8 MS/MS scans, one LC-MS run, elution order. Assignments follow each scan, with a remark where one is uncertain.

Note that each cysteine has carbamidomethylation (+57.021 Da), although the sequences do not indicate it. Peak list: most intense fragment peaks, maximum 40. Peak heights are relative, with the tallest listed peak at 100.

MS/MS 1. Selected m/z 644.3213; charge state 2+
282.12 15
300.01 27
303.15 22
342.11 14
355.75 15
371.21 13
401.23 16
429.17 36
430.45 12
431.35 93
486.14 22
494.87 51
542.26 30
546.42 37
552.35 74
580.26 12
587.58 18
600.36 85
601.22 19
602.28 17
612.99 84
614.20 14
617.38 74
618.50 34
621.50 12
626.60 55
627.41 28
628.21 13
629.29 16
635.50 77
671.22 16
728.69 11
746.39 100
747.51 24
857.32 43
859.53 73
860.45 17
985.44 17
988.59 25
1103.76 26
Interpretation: SPDELEADKQR
Confidence: 99%
Precursor mass error: +13.8 ppm
Matched intensity: 66%
Backbone bonds with an ion: 8 of 10
Assigned peaks:
282.12 15 b3-H2O
300.01 27 b3
303.15 22 y2
342.11 14 ?
355.75 15 ?
371.21 13 ?
401.23 16 a4
429.17 36 b4
430.45 12 y7²⁺
431.35 93 y3
486.14 22 ?
494.87 51 y8²⁺
542.26 30 b5
546.42 37 y4
552.35 74 y9²⁺
580.26 12 ?
587.58 18 ?
600.36 85 ?
601.22 19 ?
602.28 17 ?
612.99 84 ?
614.20 14 ?
617.38 74 y5
618.50 34 y5+i
621.50 12 ?
626.60 55 ?
627.41 28 ?
628.21 13 ?
629.29 16 ?
635.50 77 prec-H2O²⁺
671.22 16 b6
728.69 11 ?
746.39 100 y6
747.51 24 y6+i
857.32 43 b8
859.53 73 y7
860.45 17 y7+i
985.44 17 b9
988.59 25 y8
1103.76 26 ?

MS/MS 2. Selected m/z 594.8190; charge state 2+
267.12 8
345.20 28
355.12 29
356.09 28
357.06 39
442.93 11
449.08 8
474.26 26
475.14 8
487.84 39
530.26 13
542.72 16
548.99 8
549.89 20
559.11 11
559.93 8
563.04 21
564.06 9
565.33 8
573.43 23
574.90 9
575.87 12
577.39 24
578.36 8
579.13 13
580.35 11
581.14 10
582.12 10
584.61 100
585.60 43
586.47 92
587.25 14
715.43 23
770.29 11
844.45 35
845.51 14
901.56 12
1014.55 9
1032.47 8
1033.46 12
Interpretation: RMQVAEEGIR
Confidence: 95%
Precursor mass error: +12.9 ppm
Matched intensity: 20%
Backbone bonds with an ion: 4 of 9
Assigned peaks:
267.12 8 ?
345.20 28 y3
355.12 29 ?
356.09 28 ?
357.06 39 ?
442.93 11 ?
449.08 8 ?
474.26 26 y4
475.14 8 y4+i
487.84 39 ?
530.26 13 ?
542.72 16 ?
548.99 8 ?
549.89 20 ?
559.11 11 ?
559.93 8 ?
563.04 21 ?
564.06 9 ?
565.33 8 ?
573.43 23 ?
574.90 9 ?
575.87 12 ?
577.39 24 ?
578.36 8 ?
579.13 13 ?
580.35 11 ?
581.14 10 ?
582.12 10 ?
584.61 100 ?
585.60 43 ?
586.47 92 ?
587.25 14 ?
715.43 23 b6
770.29 11 ?
844.45 35 b7
845.51 14 b7+i
901.56 12 y8 or b8
1014.55 9 b9
1032.47 8 y9
1033.46 12 ?

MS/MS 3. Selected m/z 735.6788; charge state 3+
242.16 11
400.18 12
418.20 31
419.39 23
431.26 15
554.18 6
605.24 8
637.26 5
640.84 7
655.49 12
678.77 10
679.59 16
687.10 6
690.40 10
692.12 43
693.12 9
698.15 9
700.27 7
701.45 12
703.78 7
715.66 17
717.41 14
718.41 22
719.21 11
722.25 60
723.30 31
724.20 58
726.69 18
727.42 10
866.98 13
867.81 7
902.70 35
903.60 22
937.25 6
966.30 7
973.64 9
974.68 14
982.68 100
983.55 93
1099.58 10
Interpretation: LQCANFAHGVAACDGSDKQR
Confidence: 90%
Precursor mass error: +13.3 ppm
Matched intensity: 30%
Backbone bonds with an ion: 7 of 19
Assigned peaks:
242.16 11 b2
400.18 12 ?
418.20 31 ?
419.39 23 ?
431.26 15 y3
554.18 6 y10²⁺
605.24 8 ?
637.26 5 ?
640.84 7 ?
655.49 12 y18³⁺
678.77 10 ?
679.59 16 ?
687.10 6 ?
690.40 10 y6
692.12 43 ?
693.12 9 ?
698.15 9 y19³⁺
700.27 7 ?
701.45 12 ?
703.78 7 ?
715.66 17 ?
717.41 14 b6-NH3
718.41 22 ?
719.21 11 ?
722.25 60 ?
723.30 31 ?
724.20 58 ?
726.69 18 ?
727.42 10 y14-H2O²⁺
866.98 13 y16²⁺
867.81 7 ?
902.70 35 y17²⁺
903.60 22 ?
937.25 6 ?
966.30 7 ?
973.64 9 y18-H2O²⁺
974.68 14 ?
982.68 100 y18²⁺
983.55 93 ?
1099.58 10 ?

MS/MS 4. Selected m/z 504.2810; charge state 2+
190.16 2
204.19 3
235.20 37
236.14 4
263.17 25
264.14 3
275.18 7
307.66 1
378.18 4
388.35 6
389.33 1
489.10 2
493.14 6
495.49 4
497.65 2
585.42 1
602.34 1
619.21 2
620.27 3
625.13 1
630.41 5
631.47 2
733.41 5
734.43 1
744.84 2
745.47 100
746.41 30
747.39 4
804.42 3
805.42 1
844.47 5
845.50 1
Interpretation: YVDELLAGK
Confidence: 99%
Precursor mass error: +13.8 ppm
Matched intensity: 89%
Backbone bonds with an ion: 6 of 8
Assigned peaks:
190.16 2 ?
204.19 3 y2
235.20 37 a2
236.14 4 ?
263.17 25 b2
264.14 3 ?
275.18 7 y3
307.66 1 ?
378.18 4 b3
388.35 6 y4
389.33 1 y4+i
489.10 2 ?
493.14 6 ?
495.49 4 prec-H2O²⁺
497.65 2 ?
585.42 1 ?
602.34 1 b5-H2O
619.21 2 ?
620.27 3 b5
625.13 1 ?
630.41 5 y6
631.47 2 y6+i
733.41 5 b6
734.43 1 b6+i
744.84 2 ?
745.47 100 y7
746.41 30 y7+i
747.39 4 ?
804.42 3 b7
805.42 1 b7+i
844.47 5 y8
845.50 1 y8+i

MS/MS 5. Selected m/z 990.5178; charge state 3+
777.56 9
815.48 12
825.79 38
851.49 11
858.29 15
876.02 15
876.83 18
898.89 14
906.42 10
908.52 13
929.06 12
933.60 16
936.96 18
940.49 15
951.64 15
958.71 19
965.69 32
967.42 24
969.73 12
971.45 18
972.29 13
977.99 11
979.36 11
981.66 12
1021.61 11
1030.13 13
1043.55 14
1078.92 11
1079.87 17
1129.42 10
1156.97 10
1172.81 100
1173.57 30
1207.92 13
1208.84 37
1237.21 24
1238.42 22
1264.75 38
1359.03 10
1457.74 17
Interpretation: LAAGELAGEVQDDALATYAHKLNKDEAR
Confidence: 90%
Precursor mass error: +14.3 ppm
Matched intensity: 29%
Backbone bonds with an ion: 7 of 27
Assigned peaks:
777.56 9 ?
815.48 12 y14²⁺
825.79 38 ?
851.49 11 ?
858.29 15 ?
876.02 15 ?
876.83 18 ?
898.89 14 ?
906.42 10 ?
908.52 13 y16²⁺
929.06 12 ?
933.60 16 ?
936.96 18 ?
940.49 15 ?
951.64 15 ?
958.71 19 ?
965.69 32 y17²⁺
967.42 24 ?
969.73 12 ?
971.45 18 ?
972.29 13 ?
977.99 11 ?
979.36 11 ?
981.66 12 ?
1021.61 11 ?
1030.13 13 y18²⁺
1043.55 14 ?
1078.92 11 ?
1079.87 17 y19²⁺
1129.42 10 ?
1156.97 10 ?
1172.81 100 y21²⁺
1173.57 30 ?
1207.92 13 ?
1208.84 37 ?
1237.21 24 ?
1238.42 22 ?
1264.75 38 y23²⁺
1359.03 10 ?
1457.74 17 ?

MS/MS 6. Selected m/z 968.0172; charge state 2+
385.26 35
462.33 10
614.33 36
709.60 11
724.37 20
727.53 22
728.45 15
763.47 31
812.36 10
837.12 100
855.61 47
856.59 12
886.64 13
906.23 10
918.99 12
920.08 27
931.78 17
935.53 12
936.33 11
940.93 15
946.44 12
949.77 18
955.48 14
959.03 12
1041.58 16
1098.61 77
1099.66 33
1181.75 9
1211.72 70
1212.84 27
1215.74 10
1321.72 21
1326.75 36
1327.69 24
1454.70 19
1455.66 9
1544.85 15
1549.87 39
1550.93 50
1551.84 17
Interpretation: YVFAQDLGADKIYIYR
Confidence: 99%
Precursor mass error: +13.5 ppm
Matched intensity: 63%
Backbone bonds with an ion: 11 of 15
Assigned peaks:
385.26 35 ?
462.33 10 ?
614.33 36 y4
709.60 11 ?
724.37 20 b6
727.53 22 y5
728.45 15 ?
763.47 31 y13²⁺
812.36 10 ?
837.12 100 y14²⁺
855.61 47 y6
856.59 12 y6+i
886.64 13 y15²⁺
906.23 10 ?
918.99 12 ?
920.08 27 ?
931.78 17 ?
935.53 12 ?
936.33 11 ?
940.93 15 ?
946.44 12 ?
949.77 18 ?
955.48 14 ?
959.03 12 prec-H2O²⁺
1041.58 16 y8
1098.61 77 y9
1099.66 33 y9+i
1181.75 9 ?
1211.72 70 y10
1212.84 27 y10+i
1215.74 10 ?
1321.72 21 b12
1326.75 36 y11
1327.69 24 y11+i
1454.70 19 y12
1455.66 9 y12+i
1544.85 15 ?
1549.87 39 ?
1550.93 50 ?
1551.84 17 ?

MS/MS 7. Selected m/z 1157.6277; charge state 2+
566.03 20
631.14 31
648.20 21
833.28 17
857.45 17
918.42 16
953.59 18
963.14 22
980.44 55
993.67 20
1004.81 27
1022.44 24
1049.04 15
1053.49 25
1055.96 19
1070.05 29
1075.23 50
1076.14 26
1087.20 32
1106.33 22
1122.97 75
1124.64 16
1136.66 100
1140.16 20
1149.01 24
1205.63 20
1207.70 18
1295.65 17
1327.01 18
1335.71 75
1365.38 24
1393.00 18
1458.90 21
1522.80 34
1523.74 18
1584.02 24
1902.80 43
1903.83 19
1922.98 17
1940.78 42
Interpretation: AALRPALVAGATLENAFGTDEAR
Confidence: 60%
Assigned peaks:
566.03 20 ?
631.14 31 y6-NH3
648.20 21 y6
833.28 17 ?
857.45 17 ?
918.42 16 ?
953.59 18 ?
963.14 22 ?
980.44 55 y9
993.67 20 ?
1004.81 27 ?
1022.44 24 ?
1049.04 15 ?
1053.49 25 ?
1055.96 19 ?
1070.05 29 ?
1075.23 50 ?
1076.14 26 ?
1087.20 32 ?
1106.33 22 ?
1122.97 75 ?
1124.64 16 ?
1136.66 100 ?
1140.16 20 ?
1149.01 24 ?
1205.63 20 b13
1207.70 18 ?
1295.65 17 ?
1327.01 18 ?
1335.71 75 ?
1365.38 24 ?
1393.00 18 ?
1458.90 21 ?
1522.80 34 y15
1523.74 18 y15+i
1584.02 24 ?
1902.80 43 y19
1903.83 19 y19+i
1922.98 17 b20-NH3
1940.78 42 ?

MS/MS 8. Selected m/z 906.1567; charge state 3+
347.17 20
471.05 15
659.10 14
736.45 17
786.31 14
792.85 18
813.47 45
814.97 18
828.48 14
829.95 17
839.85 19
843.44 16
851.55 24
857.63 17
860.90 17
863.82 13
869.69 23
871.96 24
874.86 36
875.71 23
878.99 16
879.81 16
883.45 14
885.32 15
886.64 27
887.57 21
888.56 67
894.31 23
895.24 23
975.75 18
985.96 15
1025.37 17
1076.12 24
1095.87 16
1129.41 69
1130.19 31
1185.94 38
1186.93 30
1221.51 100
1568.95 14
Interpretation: FQAIGTEEVIDVRPADLLKPEM[+15.9949]TK
Confidence: 90%
Precursor mass error: +12.1 ppm
Matched intensity: 26%
Backbone bonds with an ion: 4 of 23
Assigned peaks:
347.17 20 b3
471.05 15 ?
659.10 14 ?
736.45 17 ?
786.31 14 ?
792.85 18 ?
813.47 45 ?
814.97 18 ?
828.48 14 ?
829.95 17 ?
839.85 19 ?
843.44 16 ?
851.55 24 ?
857.63 17 ?
860.90 17 ?
863.82 13 ?
869.69 23 ?
871.96 24 ?
874.86 36 ?
875.71 23 ?
878.99 16 ?
879.81 16 ?
883.45 14 ?
885.32 15 ?
886.64 27 ?
887.57 21 ?
888.56 67 ?
894.31 23 ?
895.24 23 ?
975.75 18 y8 or b9
985.96 15 y17²⁺
1025.37 17 ?
1076.12 24 ?
1095.87 16 ?
1129.41 69 y20²⁺
1130.19 31 ?
1185.94 38 y21²⁺
1186.93 30 ?
1221.51 100 y22²⁺
1568.95 14 ?

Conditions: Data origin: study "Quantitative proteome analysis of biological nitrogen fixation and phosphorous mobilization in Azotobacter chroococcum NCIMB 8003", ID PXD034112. Experimental condition: organism: Azotobacter chroococcum; strain: NCIMB 8003; material: cells. Cleaved with trypsin. Instrument: Orbitrap Fusion, CID. The fragment scans are low resolution (about ±0.5 m/z).